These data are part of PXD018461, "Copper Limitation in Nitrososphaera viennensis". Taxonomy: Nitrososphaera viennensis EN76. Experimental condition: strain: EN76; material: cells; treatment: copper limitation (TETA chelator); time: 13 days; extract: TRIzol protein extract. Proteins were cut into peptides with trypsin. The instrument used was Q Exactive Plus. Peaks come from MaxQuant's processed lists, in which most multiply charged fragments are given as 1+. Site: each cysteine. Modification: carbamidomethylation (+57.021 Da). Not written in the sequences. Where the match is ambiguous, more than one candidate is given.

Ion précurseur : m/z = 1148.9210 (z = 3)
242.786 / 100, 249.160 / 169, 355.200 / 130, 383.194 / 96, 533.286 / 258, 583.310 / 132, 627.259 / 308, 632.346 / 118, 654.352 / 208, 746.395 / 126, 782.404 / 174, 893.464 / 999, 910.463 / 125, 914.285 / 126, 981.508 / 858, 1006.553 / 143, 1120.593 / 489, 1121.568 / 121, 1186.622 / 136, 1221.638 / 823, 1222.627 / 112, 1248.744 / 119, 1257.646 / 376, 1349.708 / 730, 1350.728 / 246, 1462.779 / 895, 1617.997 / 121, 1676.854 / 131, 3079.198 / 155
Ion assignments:
- 533.29: y4
- 632.35: y5
- 746.40: y6
- 893.46: y7
- 1006.55: y8
- 1120.59: y9
- 1221.64: y10
- 1349.71: y11
- 1462.78: y12
- 981.51: y17++
- 1257.65: b11
- 1121.57: y20-NH3++
- 249.16: a2
- 355.20: int PKE
- 383.19: int PEGV
- 583.31: int PKEEV
- 627.26: int PEGVED
Proposed peptides:
  LYPKEEVAQQAPEGVEDVLQTNIFNVMLNR (prob. 90%)
Modifications: none; Mass error: +0.5 ppm; Matched intensity: 79%; Bond coverage: 11 of 29; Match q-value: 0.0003; Protein: Nitroreductase-like protein (NVIE_000110, A0A060HEY4); Residues: 22-51; Taxon: Nitrososphaera viennensis; Order taken from the database: L1-A11, P12-E13, G14-V18, M27-R30